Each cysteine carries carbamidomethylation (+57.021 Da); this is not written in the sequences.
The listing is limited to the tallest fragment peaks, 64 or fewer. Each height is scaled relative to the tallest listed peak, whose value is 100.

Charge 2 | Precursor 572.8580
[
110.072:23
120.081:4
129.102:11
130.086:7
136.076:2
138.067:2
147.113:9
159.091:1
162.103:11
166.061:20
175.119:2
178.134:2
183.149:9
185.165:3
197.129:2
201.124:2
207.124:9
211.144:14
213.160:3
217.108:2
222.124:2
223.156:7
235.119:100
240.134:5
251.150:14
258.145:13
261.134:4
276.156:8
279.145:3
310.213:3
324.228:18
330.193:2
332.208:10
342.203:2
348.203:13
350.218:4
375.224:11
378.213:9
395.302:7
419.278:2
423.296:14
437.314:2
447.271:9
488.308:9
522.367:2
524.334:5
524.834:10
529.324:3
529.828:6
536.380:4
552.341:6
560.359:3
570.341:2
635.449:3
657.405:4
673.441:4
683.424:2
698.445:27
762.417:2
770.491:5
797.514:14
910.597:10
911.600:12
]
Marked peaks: 147.113 = y_1, 276.156 = y_2, 375.224 = y_3, 488.308 = y_4, 698.445 = y_6, 797.514 = y_7, 910.597 = y_8, 524.334 = y_9^2, 235.119 = b_2, 348.203 = b_3, 447.271 = b_4, 657.405 = b_6, 770.491 = b_7, 129.102 = y_1-H2O, 130.086 = y_1-NH3, 258.145 = y_2-H2O, 217.108 = b_2-H2O, 330.193 = b_3-H2O, 207.124 = a_2, 419.278 = a_4, 183.149 = internal-PI-CO, 185.165 = internal-LV-CO, 197.129 = internal-VP, 211.144 = internal-PI, 213.160 = internal-LV, 223.156 = internal-HL-CO, 251.150 = internal-HL, 310.213 = internal-LVP, 324.228 = internal-PIL, 342.203 = internal-LVE, 350.218 = internal-HLV, 423.296 = internal-LVPI, 552.341 = internal-PILVE, 110.072 = imm H, 911.600 = y_8 iso1
Assignment: PHLVPILVEK (prob. 99%)
Elemental formula: C55H93N13O13
Monoisotopic mass: 1143.7016 Da
Share of listed intensity explained: 76%
Backbone bonds with an ion: 8 of 9
Protein: Rho GTPase-activating protein 25 (ARHGAP25, P42331)
Organism: Homo sapiens
Precursor neutral mass: 1143.701 Da
Order taken from the database: P5-I6

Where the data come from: The sample analysed here came from Homo sapiens. For these spectra the fragmentation method was HCD.